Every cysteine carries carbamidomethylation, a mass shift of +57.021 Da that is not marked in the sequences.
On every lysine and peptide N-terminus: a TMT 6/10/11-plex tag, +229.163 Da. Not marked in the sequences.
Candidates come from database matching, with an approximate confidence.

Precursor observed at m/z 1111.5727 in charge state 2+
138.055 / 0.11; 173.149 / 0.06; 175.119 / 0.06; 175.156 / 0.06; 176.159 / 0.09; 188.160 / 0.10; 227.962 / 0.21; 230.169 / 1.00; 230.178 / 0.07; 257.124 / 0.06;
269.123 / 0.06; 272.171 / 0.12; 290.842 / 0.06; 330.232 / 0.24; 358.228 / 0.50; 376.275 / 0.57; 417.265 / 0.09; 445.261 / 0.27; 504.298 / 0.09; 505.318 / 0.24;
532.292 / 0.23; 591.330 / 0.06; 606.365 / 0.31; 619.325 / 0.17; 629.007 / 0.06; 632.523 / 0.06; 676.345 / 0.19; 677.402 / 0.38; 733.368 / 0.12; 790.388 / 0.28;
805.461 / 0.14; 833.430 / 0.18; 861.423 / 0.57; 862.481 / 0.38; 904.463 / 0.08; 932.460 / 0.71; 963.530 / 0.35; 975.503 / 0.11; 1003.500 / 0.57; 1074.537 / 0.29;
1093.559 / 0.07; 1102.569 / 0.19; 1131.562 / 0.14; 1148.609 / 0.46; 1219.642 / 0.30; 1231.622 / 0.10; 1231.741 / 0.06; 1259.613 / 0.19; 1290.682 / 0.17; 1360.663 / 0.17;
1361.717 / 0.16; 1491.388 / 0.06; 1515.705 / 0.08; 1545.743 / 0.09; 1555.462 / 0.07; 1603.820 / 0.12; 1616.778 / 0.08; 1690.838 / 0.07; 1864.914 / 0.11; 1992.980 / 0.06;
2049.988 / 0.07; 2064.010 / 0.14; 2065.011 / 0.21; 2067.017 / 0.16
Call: QSSSGGGAAAAGQTGQATEK
Assignment confidence: confident
Theoretical neutral mass: 2221.1340 Da; Precursor error: -1.4 ppm; Intensity explained: 84%; Organism: Drosophila melanogaster; Observed mass: 2221.131 Da
Peak identities:
376.275  y1
505.318  y2
606.365  y3
677.402  y4
805.461  y5
862.481  y6
963.530  y7
1148.609  y9
1219.642  y10
1290.682  y11
1361.717  y12
1603.820  y16
1690.838  y17
1864.914  y19
358.228  b1
445.261  b2
532.292  b3
619.325  b4
676.345  b5
733.368  b6
790.388  b7
861.423  b8
932.460  b9
1003.500  b10
1074.537  b11
1131.562  b12
1259.613  b13
1360.663  b14
1545.743  b16
1616.778  b17
330.232  a1
417.265  a2
504.298  a3
591.330  a4
833.430  a8
904.463  a9
975.503  a10
1231.622  a13
1102.569  precursor-H2O²⁺
257.124  int(AGQ)
230.169  cleaved tag

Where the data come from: Sample: Drosophila melanogaster. Experimental condition: material: embryos; time: 18-24 h after egg laying; extract: anti-HA immunoprecipitation; mixed conditions: BRWD3-HA IP and Oregon-R control IP, 3 replicates each. Digest: trypsin. Fragmentation was carried out by HCD, with Orbitrap Fusion as the instrument.